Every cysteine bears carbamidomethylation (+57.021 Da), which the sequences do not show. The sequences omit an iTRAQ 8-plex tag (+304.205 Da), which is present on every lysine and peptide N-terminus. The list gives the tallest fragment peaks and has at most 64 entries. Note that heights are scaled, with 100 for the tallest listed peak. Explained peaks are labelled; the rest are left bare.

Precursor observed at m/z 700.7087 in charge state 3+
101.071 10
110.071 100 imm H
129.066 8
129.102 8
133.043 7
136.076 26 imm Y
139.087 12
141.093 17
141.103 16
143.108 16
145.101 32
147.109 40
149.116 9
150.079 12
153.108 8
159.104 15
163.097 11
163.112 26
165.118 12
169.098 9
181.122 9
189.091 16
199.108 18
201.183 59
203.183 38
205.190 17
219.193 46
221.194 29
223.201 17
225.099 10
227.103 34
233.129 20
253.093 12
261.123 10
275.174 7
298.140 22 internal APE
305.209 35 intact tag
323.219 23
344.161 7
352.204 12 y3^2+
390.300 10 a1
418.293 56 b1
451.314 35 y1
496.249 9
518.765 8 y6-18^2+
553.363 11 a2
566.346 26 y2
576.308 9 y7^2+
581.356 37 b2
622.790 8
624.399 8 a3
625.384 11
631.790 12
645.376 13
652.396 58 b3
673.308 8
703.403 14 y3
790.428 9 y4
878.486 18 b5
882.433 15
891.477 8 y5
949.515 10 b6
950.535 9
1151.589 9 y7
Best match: IYAPEAPYTSHDK
Assignment confidence: 0.99
Modified residues: only the fixed ones
Chemical formula: C82[13C]14H146N22[15N]2O28
Monoisotopic mass: 2099.1149 Da
Mass error: -5.0 ppm
Cleavages seen: 10 of 12
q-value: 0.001
Precursor neutral mass: 2099.104 Da
Order taken from the database: P4-E5, P7-Y8

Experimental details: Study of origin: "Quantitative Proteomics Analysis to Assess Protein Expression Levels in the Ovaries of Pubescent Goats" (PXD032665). Organism of origin: Capra hircus. Sample details: strain: Anhui white goat; material: ovary; itraq mix: prepubertal and pubertal ovaries. The proteins underwent trypsin digestion. The spectra were recorded on Q Exactive HF.